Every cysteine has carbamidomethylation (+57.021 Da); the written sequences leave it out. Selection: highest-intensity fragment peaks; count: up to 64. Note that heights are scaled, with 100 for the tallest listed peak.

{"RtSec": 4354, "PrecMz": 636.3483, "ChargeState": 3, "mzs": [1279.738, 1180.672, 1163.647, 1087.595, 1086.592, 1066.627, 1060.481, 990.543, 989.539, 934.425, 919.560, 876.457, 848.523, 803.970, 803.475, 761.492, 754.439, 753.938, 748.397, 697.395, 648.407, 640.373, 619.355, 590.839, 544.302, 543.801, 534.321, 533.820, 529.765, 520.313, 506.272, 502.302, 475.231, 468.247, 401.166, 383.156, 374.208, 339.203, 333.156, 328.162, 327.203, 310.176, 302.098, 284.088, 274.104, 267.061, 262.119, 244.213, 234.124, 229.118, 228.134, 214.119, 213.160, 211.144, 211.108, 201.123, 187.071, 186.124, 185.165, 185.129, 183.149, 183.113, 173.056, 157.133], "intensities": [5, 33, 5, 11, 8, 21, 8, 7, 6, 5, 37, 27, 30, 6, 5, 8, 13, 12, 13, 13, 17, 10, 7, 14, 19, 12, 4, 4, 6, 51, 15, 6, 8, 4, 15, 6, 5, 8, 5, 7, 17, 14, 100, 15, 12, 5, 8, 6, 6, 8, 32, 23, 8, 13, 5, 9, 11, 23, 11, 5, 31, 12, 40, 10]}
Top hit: DGEVLNVNFASIKPLYK, high
Modified residues: none
Formula: C88H139N21O26
Mass error: +1.6 ppm
Bonds covered: 13 of 16
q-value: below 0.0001
Precursor neutral mass: 1906.023 Da
Stretches of unproven order: D1-G2, P14-L15, Y16-K17
Labelled peaks: 310.176 y2, 520.313 y4, 648.407 y5, 761.492 y6, 848.523 y7, 919.560 y8, 1066.627 y9, 533.820 y9 2+, 1180.672 y10, 590.839 y10 2+, 1279.738 y11, 640.373 y11 2+, 697.395 y12 2+, 753.938 y13 2+, 803.475 y14 2+, 173.056 b2, 302.098 b3, 401.166 b4, 502.302 y4-H2O, 1163.647 y10-NH3, 284.088 b3-H2O, 383.156 b4-H2O, 274.104 a3, 183.113 int. SI-H2O, 183.149 int. PL-CO, 185.165 int. VL-CO, 186.124 int. NV-CO, 187.071 int. GE, 201.123 int. SI, 211.108 int. EV-H2O, 211.144 int. PL, 213.160 int. VL, 214.119 int. NV, 228.134 int. LN, 229.118 int. EV, 234.124 int. NF-CO, 262.119 int. NF, 327.203 int. VLN, 328.162 int. NVN, 333.156 int. NFA, 374.208 int. PLY, 475.231 int. NVNF, 534.321 y9 2+ M+1, 754.439 y13 2+ M+1, 803.970 y14 2+ M+1
Probable co-eluting peptide: ALPIQELPFSR [z=2] - 185.129 b2, 506.272 y4, 619.355 y5, 748.397 y6, 876.457 y7, 989.539 y8, 1086.592 y9

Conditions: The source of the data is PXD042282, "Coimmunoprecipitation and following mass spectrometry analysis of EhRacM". Derived from Entamoeba histolytica HM-1:IMSS. Sample details: strain: HM-1:IMSS; material: trophozoites; genotype: empty vector (pEhEx-HA mock); treatment: DSP crosslinking; medium: BIS medium; extract: anti-HA co-immunoprecipitation eluate. The proteins were cleaved with trypsin. Tandem mass spectra were obtained on Orbitrap Fusion Lumos.